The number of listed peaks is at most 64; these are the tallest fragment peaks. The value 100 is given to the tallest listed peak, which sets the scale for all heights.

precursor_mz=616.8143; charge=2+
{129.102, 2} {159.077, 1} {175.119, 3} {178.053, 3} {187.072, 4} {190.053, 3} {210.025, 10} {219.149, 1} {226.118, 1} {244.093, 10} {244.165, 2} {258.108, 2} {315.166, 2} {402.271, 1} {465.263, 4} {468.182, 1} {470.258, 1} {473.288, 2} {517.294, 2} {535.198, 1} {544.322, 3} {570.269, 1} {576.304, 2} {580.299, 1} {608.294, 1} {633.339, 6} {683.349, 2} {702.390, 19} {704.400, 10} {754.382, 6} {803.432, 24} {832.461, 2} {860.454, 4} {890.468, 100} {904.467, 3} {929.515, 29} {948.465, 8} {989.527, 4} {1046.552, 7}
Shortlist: {"DAGVSTSAAAGGIR": "99%"}
Chemical formula: C49H85N17O20; Calculated monoisotopic mass: 1231.6157 Da; Precursor mass error: -1.3 ppm; Bond coverage: 8 of 13; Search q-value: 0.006; Organism: Chlamydomonas reinhardtii; Measured neutral mass: 1231.614 Da; Specificity: one end was not made by the enzyme; Stretches of unproven order: D1-A2, S7-A8, A10-I13
Peak identities: 175.119 -> y1 | 473.288 -> y5 | 544.322 -> y6 | 702.390 -> y8 | 803.432 -> y9 | 890.468 -> y10 | 989.527 -> y11 | 1046.552 -> y12 | 187.072 -> b2 | 244.093 -> b3 | 159.077 -> a2 | 608.294 -> precursor-NH3 2+ | 315.166 -> int. AGVS

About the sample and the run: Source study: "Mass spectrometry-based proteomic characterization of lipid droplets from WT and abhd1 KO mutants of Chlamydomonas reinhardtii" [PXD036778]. The sample comes from Chlamydomonas reinhardtii. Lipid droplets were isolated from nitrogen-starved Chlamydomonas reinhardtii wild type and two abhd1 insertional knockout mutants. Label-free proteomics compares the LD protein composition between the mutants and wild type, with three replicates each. Recorded for this sample: material: isolated lipid droplets; treatment: nitrogen starvation; genotype: abhd1-2 knockout. Digestion of the proteins employed trypsin. Instrument = Q Exactive HF.